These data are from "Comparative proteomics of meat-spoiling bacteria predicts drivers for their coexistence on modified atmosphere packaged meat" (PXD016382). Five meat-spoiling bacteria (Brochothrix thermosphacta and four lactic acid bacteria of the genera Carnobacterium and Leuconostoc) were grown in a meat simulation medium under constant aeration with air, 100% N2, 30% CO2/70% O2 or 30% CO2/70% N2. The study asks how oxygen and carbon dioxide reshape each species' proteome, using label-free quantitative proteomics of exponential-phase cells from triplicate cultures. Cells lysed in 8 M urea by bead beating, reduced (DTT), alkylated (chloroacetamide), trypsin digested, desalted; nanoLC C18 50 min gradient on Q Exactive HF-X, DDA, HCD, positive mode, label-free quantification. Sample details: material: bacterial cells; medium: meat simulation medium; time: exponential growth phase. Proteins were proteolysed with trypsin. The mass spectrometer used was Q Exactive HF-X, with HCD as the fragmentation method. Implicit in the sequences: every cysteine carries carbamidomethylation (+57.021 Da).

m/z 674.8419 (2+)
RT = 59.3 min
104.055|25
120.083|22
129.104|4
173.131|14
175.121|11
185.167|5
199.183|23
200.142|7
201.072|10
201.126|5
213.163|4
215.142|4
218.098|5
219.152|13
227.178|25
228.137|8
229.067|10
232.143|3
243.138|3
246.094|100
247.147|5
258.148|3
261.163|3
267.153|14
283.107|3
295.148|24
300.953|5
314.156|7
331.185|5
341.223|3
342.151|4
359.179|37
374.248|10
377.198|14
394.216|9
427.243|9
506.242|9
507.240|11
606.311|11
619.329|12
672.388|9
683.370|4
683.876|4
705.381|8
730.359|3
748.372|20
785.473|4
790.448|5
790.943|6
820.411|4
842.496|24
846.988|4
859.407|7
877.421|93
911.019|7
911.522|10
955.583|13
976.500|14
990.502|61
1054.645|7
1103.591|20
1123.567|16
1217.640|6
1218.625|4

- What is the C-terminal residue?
  It is arginine (R).

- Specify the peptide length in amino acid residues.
  Length: 10 residues.

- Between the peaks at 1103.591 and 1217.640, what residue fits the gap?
  A gap of 114.049 fits asparagine (N), residue mass 114.043.

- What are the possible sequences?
  #1 MNIIEELEW[Oxidation]R, high, 90%

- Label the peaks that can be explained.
  175.121: y1+
377.198: y2+
506.242: y3+
619.329: y4+
748.372: y5+
877.421: y6+
990.502: y7+
1103.591: y8+
1217.640: y9+
246.094: b2+
359.179: b3+
730.359: y5-H2O+
859.407: y6-H2O+
229.067: b2-NH3+
342.151: b3-NH3+
218.098: a2+
331.185: a3+
199.183: int II-CO
200.142: int NI-CO
215.142: int IE-CO
227.178: int II
228.137: int NI
243.138: int IE
341.223: int NII
104.055: imm(M)